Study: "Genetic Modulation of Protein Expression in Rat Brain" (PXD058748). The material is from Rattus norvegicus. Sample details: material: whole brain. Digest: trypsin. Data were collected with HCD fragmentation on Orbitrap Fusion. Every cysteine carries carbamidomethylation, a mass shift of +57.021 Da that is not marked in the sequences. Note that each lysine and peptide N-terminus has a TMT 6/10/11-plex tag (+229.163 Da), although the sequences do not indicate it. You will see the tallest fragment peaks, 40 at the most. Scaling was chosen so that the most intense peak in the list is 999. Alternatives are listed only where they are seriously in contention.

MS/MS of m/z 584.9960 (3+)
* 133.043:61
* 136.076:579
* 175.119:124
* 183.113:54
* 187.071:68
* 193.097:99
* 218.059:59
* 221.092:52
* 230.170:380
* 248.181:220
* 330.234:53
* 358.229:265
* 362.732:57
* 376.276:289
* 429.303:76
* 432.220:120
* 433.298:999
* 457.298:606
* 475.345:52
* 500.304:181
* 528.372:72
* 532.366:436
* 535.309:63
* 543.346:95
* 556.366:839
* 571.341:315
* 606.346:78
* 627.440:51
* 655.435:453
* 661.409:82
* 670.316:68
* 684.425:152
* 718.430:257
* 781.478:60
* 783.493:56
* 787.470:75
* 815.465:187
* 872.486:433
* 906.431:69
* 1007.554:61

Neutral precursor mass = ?
The m/z less the proton mass (1.00728), all multiplied by 3, is 1751.966 Da.

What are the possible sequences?
QVVVCGYGEVGK
Est. probability: 0.99

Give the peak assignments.
| m/z | ion |
|---|---|
| 133.04 | imm. C(cam) |
| 136.08 | imm. Y |
| 187.07 | internal-GE |
| 193.10 | internal-GY-CO |
| 218.06 | internal-CG |
| 221.09 | internal-GY |
| 230.17 | intact tag |
| 330.23 | a1+ |
| 358.23 | b1+ |
| 376.28 | y1+ |
| 429.30 | a2+ |
| 433.30 | y2+ |
| 457.30 | b2+ |
| 528.37 | a3+ |
| 532.37 | y3+ |
| 556.37 | b3+ |
| 627.44 | a4+ |
| 655.44 | b4+ |
| 661.41 | y4+ |
| 718.43 | y5+ |
| 787.47 | a5+ |
| 815.47 | b5+ |
| 872.49 | b6+ |